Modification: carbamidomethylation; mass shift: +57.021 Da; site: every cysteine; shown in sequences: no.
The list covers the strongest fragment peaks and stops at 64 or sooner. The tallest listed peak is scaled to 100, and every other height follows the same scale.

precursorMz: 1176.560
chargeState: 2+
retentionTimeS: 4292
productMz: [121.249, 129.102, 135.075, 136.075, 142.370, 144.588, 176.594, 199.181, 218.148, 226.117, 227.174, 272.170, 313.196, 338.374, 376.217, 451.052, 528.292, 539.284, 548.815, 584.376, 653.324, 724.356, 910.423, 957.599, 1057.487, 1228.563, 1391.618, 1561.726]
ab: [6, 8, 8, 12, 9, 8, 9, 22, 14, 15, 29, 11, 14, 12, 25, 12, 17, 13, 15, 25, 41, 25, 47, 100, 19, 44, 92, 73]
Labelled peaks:
mz,ion
218.148,y2
376.217,y4
539.284,y5
653.324,y6
724.356,y7
910.423,y9
1057.487,y10
1228.563,y12
1391.618,y13
1561.726,y15
227.174,b2
129.102,y1-H2O
199.181,a2
136.075,immonium Y
Peptide call: IIMTSSASGIYGNFGQ(deam)ANYSAAK (very high)
Mods: deamidation on Q16 | Elemental formula: C103H158N26O35S | Calculated mass: 2351.1104 Da | Matched intensity: 64% | Backbone bonds with an ion: 11 of 22 | Protein: Peroxisomal multifunctional enzyme type 2 (HSD17B4, P51659) | Protein's organism: Homo sapiens

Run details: The sample was obtained from Homo sapiens. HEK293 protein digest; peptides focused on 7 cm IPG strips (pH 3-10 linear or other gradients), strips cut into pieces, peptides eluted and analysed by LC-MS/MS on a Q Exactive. Experimental condition: run type: fraction series; strain: HEK293; material: cells; dose: 1 mg peptide; fraction: 06. Proteolysis was carried out with trypsin. Fragmentation type: HCD.